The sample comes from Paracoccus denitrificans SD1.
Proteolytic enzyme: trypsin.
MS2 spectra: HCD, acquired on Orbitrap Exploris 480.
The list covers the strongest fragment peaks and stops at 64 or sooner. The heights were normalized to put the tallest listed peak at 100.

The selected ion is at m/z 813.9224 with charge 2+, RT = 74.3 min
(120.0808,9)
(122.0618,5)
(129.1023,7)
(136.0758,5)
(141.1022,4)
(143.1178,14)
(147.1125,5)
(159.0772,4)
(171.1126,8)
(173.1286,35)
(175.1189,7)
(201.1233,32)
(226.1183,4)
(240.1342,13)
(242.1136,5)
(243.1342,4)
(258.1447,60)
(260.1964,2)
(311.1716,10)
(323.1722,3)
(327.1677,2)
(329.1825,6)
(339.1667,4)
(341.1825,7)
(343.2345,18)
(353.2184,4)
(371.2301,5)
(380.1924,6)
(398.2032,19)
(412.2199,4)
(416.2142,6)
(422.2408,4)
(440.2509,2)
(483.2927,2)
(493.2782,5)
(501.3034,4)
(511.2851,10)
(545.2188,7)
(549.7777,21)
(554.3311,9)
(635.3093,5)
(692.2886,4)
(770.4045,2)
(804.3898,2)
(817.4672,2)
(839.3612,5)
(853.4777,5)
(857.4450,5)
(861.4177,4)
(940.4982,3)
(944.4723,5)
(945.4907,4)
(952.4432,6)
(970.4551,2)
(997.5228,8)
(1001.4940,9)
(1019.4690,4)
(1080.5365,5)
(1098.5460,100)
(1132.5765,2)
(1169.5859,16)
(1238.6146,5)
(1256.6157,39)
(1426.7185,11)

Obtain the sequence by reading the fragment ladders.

Precursor at m/z 813.9224 and 2+, hence neutral mass 1625.830 Da.

y ions, from the C-terminus, starting at water plus a proton (19.018):
y1 147.1125: +128.0947 = K
y2 260.1964: +113.0839 = L/I
y4 554.3311: +294.1347 = a mass that would fit F + F
y? 944.4723: +390.1412 = an open gap
y? 1001.4940: +57.0217 = G
y? 1098.5460: +97.0520 = P
y? 1169.5859: +71.0399 = A
y? 1256.6157: +87.0298 = S
y? 1426.7185: +170.1028 = a gap, perhaps A + V, or G + L/I
From the final y ion to the full peptide (MH+): 200.12 = a gap, perhaps L/I + S, or T + V

b-ion series, N-terminus onward, starting at 1.007 (a proton):
b2 201.1233: +200.1160 = a gap, perhaps L/I + S, or T + V
b3 258.1447: +57.0214 = G
b4 371.2301: +113.0854 = L/I
b? 770.4045: +399.1744 = an open gap
b? 857.4450: +87.0405 = S

Across the two ladders, b 770.4045 to the complement of y 944.4723: 87.03 = S
Across the two ladders, b 857.4450 to the complement of y 554.3311: 216.07 = a gap, perhaps D + T, or E + S

Sequence with mass gaps: [200.1160 Da]GLSAPGSS[216.07 Da][294.1347 Da]LK. L is written for L/I.

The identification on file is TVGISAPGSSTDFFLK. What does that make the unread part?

- TV: calculated 200.116, observed 200.1160
- TD: calculated 216.075, observed 216.07
- FF: calculated 294.137, observed 294.1347
The peptide's calculated mass is 1625.830 Da.

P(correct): 0.99
Peak assignments: {"immonium F": 120.0808, "y1-H2O": 129.1023, "int. GI-CO": 143.1178, "y1": 147.1125, "int. SA": 159.0772, "int. GI": 171.1126, "a2": 173.1286, "b2": 201.1233, "int. APG": 226.1183, "b3-H2O": 240.1342, "int. PGS": 242.1136, "b3": 258.1447, "y2": 260.1964, "int. GISA": 329.1825, "a4": 343.2345, "b4-H2O": 353.2184, "b4": 371.2301, "b5-H2O": 440.2509, "b6-H2O": 511.2851, "int. PGSSTD": 545.2188, "y10 2+": 549.7777, "y4": 554.3311, "b9": 770.4045, "b10": 857.4450, "y8": 944.4723, "y9": 1001.4940, "y10-H2O": 1080.5365, "y10": 1098.5460, "y11": 1169.5859, "y12-H2O": 1238.6146, "y12": 1256.6157, "y14": 1426.7185}